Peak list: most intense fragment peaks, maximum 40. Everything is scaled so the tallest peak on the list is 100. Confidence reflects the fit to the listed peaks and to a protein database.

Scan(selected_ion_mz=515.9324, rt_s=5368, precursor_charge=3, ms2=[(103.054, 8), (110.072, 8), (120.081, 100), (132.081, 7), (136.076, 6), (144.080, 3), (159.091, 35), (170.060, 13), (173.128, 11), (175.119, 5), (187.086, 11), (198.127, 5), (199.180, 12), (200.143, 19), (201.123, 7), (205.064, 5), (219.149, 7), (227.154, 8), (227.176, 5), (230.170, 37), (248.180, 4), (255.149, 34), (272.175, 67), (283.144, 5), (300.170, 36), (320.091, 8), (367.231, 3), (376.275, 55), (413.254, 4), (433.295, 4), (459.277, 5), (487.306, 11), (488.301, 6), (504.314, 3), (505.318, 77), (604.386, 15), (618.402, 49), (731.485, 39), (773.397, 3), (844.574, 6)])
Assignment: TVM(ox)GDFGAFVEK(tmt) [tentative]
Labelled peaks:
mz,ion
120.081,imm. F
173.128,a2
201.123,b2
230.170,intact tag
320.091,internal M(ox)GD
367.231,y4-H2O++
376.275,y1
487.306,y2-H2O
488.301,y2-NH3
505.318,y2
604.386,y3
773.397,p++

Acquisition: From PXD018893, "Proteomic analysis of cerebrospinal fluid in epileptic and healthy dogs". The sample under study is from Canis lupus familiaris. Cerebrospinal fluid proteomes of healthy dogs, dogs with idiopathic epilepsy with or without antiepileptic medication, and dogs with seizures due to structural brain abnormalities were compared. Individual samples were TMT-labelled and multiplexed with a pooled internal standard. Recorded for this sample: material: cerebrospinal fluid. The protease here was trypsin. Spectrometer: Q Exactive Plus.